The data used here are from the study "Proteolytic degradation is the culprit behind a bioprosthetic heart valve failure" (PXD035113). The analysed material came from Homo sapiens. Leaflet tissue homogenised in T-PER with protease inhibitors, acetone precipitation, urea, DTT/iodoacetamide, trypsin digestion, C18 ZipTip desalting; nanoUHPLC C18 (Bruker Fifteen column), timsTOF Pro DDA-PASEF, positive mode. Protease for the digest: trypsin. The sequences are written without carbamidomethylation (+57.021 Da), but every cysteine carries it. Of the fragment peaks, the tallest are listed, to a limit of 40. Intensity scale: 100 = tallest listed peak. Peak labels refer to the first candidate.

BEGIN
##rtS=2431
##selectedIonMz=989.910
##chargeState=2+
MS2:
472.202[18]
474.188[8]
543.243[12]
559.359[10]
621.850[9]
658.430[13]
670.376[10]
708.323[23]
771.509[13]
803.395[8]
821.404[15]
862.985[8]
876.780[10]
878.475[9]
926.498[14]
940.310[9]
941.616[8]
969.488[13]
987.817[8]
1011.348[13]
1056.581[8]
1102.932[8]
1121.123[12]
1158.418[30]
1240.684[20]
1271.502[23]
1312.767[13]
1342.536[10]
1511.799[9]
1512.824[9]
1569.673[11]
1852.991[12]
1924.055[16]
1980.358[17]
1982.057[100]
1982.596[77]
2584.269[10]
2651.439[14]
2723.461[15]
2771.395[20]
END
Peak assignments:
| m/z | ion |
|---|---|
| 708.323 | y6 |
| 821.404 | y7 |
| 940.310 | b8 |
| 1011.348 | b9 |
| 1158.418 | b10 |
| 1271.502 | b11 |
| 1342.536 | b12 |
| 1569.673 | b14 |
| 803.395 | y7-H2O |
| 472.202 | int NLDE |
Call: DTTCSSCQAFLANLDEF
ID confidence: 90%
Not ruled out: nothing close
Mods: only the fixed ones; Molecular formula: C82H123N21O32S2; Explained intensity: 24%; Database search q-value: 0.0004; Precursor neutral mass: 1977.805 Da